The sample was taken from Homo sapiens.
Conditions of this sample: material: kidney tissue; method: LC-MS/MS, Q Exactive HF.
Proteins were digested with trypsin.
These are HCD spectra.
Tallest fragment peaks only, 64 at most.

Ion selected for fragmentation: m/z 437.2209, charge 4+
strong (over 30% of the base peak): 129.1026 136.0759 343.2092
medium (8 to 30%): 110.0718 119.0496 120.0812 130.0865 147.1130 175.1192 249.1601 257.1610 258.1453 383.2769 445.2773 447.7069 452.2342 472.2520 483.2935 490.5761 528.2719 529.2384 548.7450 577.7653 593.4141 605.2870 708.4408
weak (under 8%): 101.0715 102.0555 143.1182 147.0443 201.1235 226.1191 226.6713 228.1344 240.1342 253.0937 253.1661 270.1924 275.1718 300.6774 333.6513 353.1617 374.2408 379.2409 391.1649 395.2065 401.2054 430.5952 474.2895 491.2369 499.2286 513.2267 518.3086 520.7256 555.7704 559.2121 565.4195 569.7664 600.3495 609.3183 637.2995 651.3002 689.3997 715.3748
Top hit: YLDHEQRDPFAVQK
P(correct): 99%
Precursor error: +0.7 ppm | Matched intensity: 58% | Organism: Homo sapiens
Marked peaks: [(101.07, "imm Q"), (102.06, "imm E"), (110.07, "imm H"), (120.08, "imm F"), (129.10, "y1-H2O"), (130.09, "y1-NH3"), (136.08, "imm Y"), (147.11, "y1"), (228.13, "VQ internal"), (249.16, "a2"), (253.09, "DH internal"), (257.16, "y2-H2O"), (258.15, "y2-NH3"), (275.17, "y2"), (353.16, "b8+++"), (374.24, "y3"), (445.28, "y4"), (452.23, "y11+++"), (472.25, "y8-NH3++"), (490.58, "y12+++"), (491.24, "b12+++"), (520.73, "b8-NH3++"), (528.27, "y13+++"), (529.24, "b4"), (577.77, "b9++"), (609.32, "y10++"), (651.30, "b10++"), (689.40, "y6")]